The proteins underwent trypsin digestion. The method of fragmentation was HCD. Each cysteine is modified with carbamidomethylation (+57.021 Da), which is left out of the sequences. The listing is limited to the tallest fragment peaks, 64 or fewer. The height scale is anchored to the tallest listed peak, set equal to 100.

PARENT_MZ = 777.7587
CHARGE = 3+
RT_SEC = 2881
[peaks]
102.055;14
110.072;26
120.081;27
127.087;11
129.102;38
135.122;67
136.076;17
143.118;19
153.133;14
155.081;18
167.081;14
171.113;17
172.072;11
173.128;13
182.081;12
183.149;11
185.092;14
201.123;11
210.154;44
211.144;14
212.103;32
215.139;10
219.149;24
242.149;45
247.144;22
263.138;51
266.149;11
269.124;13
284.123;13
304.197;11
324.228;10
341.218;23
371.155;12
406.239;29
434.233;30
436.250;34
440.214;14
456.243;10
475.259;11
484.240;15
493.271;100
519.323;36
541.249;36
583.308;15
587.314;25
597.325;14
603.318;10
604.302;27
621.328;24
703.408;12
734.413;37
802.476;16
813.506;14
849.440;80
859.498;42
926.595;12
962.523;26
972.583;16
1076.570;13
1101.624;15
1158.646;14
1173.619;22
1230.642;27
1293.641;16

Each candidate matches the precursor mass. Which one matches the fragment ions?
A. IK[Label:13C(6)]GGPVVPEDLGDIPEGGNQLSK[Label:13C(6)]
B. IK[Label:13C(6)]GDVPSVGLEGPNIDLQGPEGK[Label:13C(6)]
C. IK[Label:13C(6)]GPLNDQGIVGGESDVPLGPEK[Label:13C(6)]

B; IK[Label:13C(6)]GDVPSVGLEGPNIDLQGPEGK[Label:13C(6)]. Matched b and y ions per candidate: 1 for A, 19 for B and 3 for C.

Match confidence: 0.99
Interpreted peaks: E immonium 102.055, internal GP-CO 127.087, y1-H2O+ 135.122, internal GL-CO 143.118, y1+ 153.133, internal GP 155.081, internal PS-H2O 167.081, internal GL 171.113, internal PS 185.092, y2+ 210.154, internal PN 212.103, internal LQ 242.149, internal GPN 269.124, internal EGP 284.123, internal K[Label:13C(6)]GDV 406.239, y4+ 436.250, internal PNID 440.214, internal NIDL 456.243, y5-H2O+ 475.259, y5+ 493.271, b5+ 519.323, internal PSVGLE 583.308, y11++ 587.314, y6-H2O+ 603.318, y6-NH3+ 604.302, y6+ 621.328, b7+ 703.408, y7+ 734.413, b8+ 802.476, y8+ 849.440, b9+ 859.498, y9+ 962.523, b10+ 972.583, y10+ 1076.570, b11+ 1101.624, b12+ 1158.646, y11+ 1173.619, y12+ 1230.642